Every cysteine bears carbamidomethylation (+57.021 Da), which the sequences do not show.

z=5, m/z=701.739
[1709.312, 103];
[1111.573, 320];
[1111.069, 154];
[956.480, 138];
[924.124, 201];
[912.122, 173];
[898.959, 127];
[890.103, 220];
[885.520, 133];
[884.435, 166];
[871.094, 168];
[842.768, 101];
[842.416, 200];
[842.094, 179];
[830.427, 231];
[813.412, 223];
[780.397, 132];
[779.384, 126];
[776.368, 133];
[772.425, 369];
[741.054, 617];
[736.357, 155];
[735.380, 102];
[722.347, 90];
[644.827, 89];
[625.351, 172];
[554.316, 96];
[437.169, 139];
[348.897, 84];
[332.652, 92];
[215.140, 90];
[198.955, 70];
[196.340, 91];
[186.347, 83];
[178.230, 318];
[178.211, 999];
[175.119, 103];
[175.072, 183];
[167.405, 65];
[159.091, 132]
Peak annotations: immonium W at 159.091, b2 at 175.072, y1 at 175.119, internal LT at 215.140, b4 at 437.169, y3 at 554.316, y4 at 625.351, y19^3 at 741.054, y5 at 772.425, y20^3 at 779.384, y14^2 at 830.427, y22^3 at 842.094, y23^3 at 871.094, y6 at 885.520, y24^3 at 890.103, y15^2 at 898.959, y16^2 at 956.480, y19^2 at 1111.069, y19^2+i at 1111.573, y30^2 at 1709.312
Proposed sequence: SSFDWLTGSSTDPLVDHTSPSSDSLLFAHK[+114.0429]R
Conf.: confident, 99%
PTMs: a diglycine remnant of ubiquitin on K30
Formula: C153H230N42O53
Theoretical neutral mass: 3503.6593 Da
Backbone bonds with an ion: 16 of 30
From protein: DNA-dependent protein kinase catalytic subunit (PRKDC, P78527)
Position in protein: 2654-2684
Organism: Homo sapiens

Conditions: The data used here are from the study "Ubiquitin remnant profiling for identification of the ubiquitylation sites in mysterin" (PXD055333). The specimen is from Homo sapiens. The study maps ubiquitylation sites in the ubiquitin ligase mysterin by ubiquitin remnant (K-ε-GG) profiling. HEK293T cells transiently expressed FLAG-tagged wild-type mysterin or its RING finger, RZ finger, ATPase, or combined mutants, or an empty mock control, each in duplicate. The sample: strain: HEK293T; material: cells; genotype: mysterin RZ finger mutant (H4509A) overexpression; extract: K-ε-GG ubiquitin remnant peptide enrichment. Protein digestion was performed with trypsin. The instrument was Orbitrap Fusion Lumos, and the fragmentation method was HCD.